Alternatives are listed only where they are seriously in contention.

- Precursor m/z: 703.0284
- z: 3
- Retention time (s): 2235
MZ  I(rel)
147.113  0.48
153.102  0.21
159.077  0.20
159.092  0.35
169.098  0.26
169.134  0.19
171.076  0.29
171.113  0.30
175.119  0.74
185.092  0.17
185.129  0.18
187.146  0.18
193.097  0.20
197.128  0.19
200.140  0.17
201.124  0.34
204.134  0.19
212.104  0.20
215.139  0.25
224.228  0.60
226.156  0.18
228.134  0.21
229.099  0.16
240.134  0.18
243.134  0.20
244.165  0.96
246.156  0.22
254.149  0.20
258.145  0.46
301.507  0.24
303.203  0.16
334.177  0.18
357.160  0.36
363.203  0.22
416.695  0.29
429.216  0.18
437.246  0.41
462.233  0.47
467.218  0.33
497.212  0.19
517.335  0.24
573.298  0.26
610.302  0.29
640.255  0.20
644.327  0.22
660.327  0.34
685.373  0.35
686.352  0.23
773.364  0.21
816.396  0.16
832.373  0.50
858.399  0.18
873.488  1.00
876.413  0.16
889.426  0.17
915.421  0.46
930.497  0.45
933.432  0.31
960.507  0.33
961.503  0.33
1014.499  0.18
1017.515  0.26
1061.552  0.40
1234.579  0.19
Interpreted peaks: y1 147.113, y5 517.335, y8 873.488, y8++ 437.246, y9 960.507, y10 1061.552, b6 573.298, b7 660.327, b9 832.373, b9++ 416.695, b10 933.432, b10++ 467.218, b13 1234.579, b10-H2O 915.421, int(PMQ) 357.160, y9 13C 961.503
Peptide call: K[Carbamidomethyl]SASAASGDTLTSPMQGTIVK (0.25) or [Carbamidomethyl]-KSASAASGDTLTSPMQGTIVK (0.10)

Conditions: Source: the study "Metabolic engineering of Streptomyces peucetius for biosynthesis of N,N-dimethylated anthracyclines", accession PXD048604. This sample is of Streptomyces peucetius subsp. caesius origin. Protease: trypsin. Spectra from Q Exactive HF, fragmentation method HCD.